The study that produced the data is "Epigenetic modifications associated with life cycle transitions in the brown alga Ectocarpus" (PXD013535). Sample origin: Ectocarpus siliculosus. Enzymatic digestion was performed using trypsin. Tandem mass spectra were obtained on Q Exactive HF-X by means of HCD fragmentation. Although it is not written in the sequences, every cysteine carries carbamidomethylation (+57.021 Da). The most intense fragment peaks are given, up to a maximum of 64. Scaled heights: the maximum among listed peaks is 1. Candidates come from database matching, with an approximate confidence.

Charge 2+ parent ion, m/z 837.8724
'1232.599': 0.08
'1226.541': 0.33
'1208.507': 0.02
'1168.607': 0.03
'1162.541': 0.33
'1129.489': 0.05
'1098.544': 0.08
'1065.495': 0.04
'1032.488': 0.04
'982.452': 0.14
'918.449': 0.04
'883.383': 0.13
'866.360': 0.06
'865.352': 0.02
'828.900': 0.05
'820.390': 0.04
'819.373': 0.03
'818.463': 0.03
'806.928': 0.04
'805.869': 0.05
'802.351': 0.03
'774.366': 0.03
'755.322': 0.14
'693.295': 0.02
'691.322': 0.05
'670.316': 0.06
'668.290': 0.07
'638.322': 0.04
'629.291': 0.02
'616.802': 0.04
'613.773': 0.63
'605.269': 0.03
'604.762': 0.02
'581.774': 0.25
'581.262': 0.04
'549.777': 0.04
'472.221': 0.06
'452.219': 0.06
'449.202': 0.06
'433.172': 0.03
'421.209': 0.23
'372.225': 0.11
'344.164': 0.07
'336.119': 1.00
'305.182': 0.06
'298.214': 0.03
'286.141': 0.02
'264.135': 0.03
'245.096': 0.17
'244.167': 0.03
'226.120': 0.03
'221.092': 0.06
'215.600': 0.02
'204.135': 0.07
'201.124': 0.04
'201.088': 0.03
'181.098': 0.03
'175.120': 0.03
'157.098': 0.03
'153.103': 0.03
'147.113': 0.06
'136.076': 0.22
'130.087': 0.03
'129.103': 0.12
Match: YGDLPM[Oxidation]VQSSEM[Oxidation]TGK (firm)
Mods: oxidation on M6 and oxidation on M12 | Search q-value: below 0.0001 | Protein match: aspartate--tRNA ligase (ASPRS, D7FT77) | Precursor neutral mass: 1673.730 Da
Peak identities: 129.103: y1-H2O, 130.087: y1-NH3, 136.076: imm(Y), 147.113: y1, 204.135: y2, 221.092: b2, 245.096: PM[Oxidation] internal, 286.141: GDL internal, 305.182: y3, 336.119: b3, 344.164: PM[Oxidation]V internal, 421.209: a4, 449.202: b4, 452.219: y4, 472.221: PM[Oxidation]VQ internal, 581.262: y5, 581.774: y11-CH4SO 2+, 604.762: y11-H2O 2+, 605.269: y11-H2O 2+ 13C, 613.773: y11 2+, 629.291: b6-CH4SO, 668.290: y6, 670.316: y12 2+, 691.322: y7-CH4SO, 693.295: b6, 755.322: y7, 805.869: prec-CH4SO 2+, 866.360: y8-NH3, 883.383: y8, 918.449: y9-CH4SO, 982.452: y9, 1065.495: y10-CH4SO, 1129.489: y10, 1162.541: y11-CH4SO, 1226.541: y11